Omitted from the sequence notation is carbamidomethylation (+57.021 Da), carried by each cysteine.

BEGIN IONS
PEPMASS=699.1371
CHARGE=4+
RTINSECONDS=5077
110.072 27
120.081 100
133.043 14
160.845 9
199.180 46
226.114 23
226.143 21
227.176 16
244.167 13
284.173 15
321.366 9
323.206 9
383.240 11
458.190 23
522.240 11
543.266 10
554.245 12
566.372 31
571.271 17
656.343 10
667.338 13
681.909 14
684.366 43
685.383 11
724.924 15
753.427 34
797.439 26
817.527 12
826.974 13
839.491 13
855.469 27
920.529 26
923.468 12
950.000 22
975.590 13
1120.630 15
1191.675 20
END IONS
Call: LLNDDLIVSTGFGSGLATVHVTTVVHK
Chance of being right: 99%
Alternatives: nothing close
Formula: C125H205N33O39
Calculated mass: 2792.5072 Da
Precursor error: +4.3 ppm
Share of listed intensity explained: 67%
Bonds covered: 13 of 26
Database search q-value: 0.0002
Protein: Complement C5 (C5, P01031)
Taxon: Homo sapiens
Observed mass: 2792.519 Da
Stretches of unproven order: N3-D5, V8-T10, S14-L16, T18-V19, H20-V24, H26-K27
Interpreted peaks: immonium H 110.072; immonium F 120.081; a2 199.180; b2 227.176; y2 284.173; b3-H2O 323.206; y3 383.240; internal LNDD 458.190; b5-NH3 554.245; b5 571.271; b6-NH3 667.338; b6 684.366; y14^2 724.924; y15^2 753.427; b7 797.439; y16^2 826.974; y17^2 855.469; y8 920.529; y10 1120.630; y11 1191.675

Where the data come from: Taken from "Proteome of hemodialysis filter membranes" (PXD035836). The sample was prepared from Homo sapiens. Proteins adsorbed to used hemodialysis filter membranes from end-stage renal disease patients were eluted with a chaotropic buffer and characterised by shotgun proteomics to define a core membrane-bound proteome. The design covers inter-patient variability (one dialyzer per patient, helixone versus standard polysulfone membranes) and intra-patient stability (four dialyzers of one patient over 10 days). Experimental condition: material: hemodialysis membrane eluate; clinical group: end stage renal disease; treatment: hemodialysis; extract: chaotropic buffer elution; time: day 5; method: Orbitrap Exploris 480 with FAIMS. Enzyme used for proteolysis: trypsin. Fragmentation: HCD.